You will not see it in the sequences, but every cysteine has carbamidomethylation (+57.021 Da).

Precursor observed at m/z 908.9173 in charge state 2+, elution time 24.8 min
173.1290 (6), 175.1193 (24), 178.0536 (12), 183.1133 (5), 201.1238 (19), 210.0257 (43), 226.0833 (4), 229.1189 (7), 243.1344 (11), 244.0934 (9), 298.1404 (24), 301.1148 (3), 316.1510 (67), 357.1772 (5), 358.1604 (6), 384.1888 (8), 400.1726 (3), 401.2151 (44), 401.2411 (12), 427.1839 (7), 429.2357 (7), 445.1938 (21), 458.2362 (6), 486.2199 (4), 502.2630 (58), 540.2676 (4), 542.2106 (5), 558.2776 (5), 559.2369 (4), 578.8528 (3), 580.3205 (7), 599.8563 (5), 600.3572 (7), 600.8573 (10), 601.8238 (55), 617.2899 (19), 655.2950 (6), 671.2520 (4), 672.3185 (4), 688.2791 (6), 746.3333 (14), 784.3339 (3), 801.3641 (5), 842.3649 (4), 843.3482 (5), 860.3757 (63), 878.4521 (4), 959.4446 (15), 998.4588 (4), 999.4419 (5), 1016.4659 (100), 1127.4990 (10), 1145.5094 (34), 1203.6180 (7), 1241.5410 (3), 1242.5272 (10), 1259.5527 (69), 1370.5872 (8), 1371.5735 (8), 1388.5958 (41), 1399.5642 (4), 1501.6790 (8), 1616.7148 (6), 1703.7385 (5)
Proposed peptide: ISDLENEGVNEDTPER [almost certain, 99%]
Elemental formula: C73H117N21O33
Calculated monoisotopic mass: 1815.8123 Da
Explained intensity: 81%
Cleavages seen: 14 of 15
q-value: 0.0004
Taxon: Candidatus Nitrospira
Order taken from the database: P14-E15
Fragment annotation:
| m/z | ion |
|---|---|
| 173.1290 | a2+ |
| 175.1193 | y1+ |
| 183.1133 | b2-H2O+ |
| 201.1238 | b2+ |
| 226.0833 | int EN-H2O |
| 229.1189 | int DL |
| 243.1344 | int LE |
| 244.0934 | int EN |
| 298.1404 | b3-H2O+ |
| 301.1148 | int NEG |
| 316.1510 | b3+ |
| 357.1772 | int LEN |
| 358.1604 | int DLE |
| 384.1888 | y3-NH3+ |
| 401.2151 | y3+ |
| 401.2411 | a4+ |
| 429.2357 | b4+ |
| 445.1938 | int SDLE |
| 486.2199 | int LENE |
| 502.2630 | y4+ |
| 540.2676 | b5-H2O+ |
| 558.2776 | b5+ |
| 617.2899 | y5+ |
| 655.2950 | b6-NH3+ |
| 672.3185 | b6+ |
| 746.3333 | y6+ |
| 784.3339 | b7-NH3+ |
| 801.3641 | b7+ |
| 842.3649 | y7-H2O+ |
| 843.3482 | y7-NH3+ |
| 860.3757 | y7+ |
| 959.4446 | y8+ |
| 998.4588 | y9-H2O+ |
| 999.4419 | y9-NH3+ |
| 1016.4659 | y9+ |
| 1127.4990 | y10-H2O+ |
| 1145.5094 | y10+ |
| 1241.5410 | y11-H2O+ |
| 1242.5272 | y11-NH3+ |
| 1259.5527 | y11+ |
| 1370.5872 | y12-H2O+ |
| 1371.5735 | y12-NH3+ |
| 1388.5958 | y12+ |
| 1501.6790 | y13+ |
| 1616.7148 | y14+ |
| 1703.7385 | y15+ |

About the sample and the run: Biological source: Candidatus Nitrospira inopinata. Digestion was done with trypsin. The mass spectrometer used was Q Exactive HF, with HCD as the fragmentation method.